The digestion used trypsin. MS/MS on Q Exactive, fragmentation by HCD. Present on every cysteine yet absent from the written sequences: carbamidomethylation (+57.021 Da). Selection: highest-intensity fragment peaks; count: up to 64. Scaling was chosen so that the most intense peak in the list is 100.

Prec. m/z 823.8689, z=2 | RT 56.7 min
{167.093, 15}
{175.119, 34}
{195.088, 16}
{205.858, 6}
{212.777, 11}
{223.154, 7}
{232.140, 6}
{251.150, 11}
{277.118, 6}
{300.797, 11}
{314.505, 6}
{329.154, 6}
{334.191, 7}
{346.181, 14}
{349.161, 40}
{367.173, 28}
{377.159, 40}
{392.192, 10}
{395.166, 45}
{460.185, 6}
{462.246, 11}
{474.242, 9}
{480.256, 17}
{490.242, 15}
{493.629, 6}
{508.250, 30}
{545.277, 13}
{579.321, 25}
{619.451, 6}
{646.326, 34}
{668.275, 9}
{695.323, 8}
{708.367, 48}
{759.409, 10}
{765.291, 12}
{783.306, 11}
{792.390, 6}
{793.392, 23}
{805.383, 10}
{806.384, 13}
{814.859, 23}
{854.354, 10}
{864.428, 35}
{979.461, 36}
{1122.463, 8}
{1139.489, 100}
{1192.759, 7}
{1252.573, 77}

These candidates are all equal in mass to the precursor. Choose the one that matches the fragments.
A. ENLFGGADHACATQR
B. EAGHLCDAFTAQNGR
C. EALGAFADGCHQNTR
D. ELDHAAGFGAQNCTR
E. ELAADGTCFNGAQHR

Final answer: B, EAGHLCDAFTAQNGR. b and y ions with a match: 1 for A, 17 for B, 1 for C, 1 for D and 1 for E.

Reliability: secure, 99%
Peak annotations:
y1: 175.12
y2: 232.14
y3: 346.18
y4: 474.24
y5: 545.28
y6: 646.33
y7: 793.39
y8: 864.43
y9: 979.46
y10: 1139.49
y11: 1252.57
y12 2+: 695.32
b4: 395.17
b5: 508.25
b6: 668.28
b7: 783.31
b8: 854.35
y3-NH3: 329.15
y10-NH3: 1122.46
b4-H2O: 377.16
b7-H2O: 765.29
a4: 367.17
a5: 480.26
p-H2O 2+: 814.86
internal GH-CO: 167.09
internal GH: 195.09
internal HL-CO: 223.15
internal HL: 251.15
internal LCDA: 460.19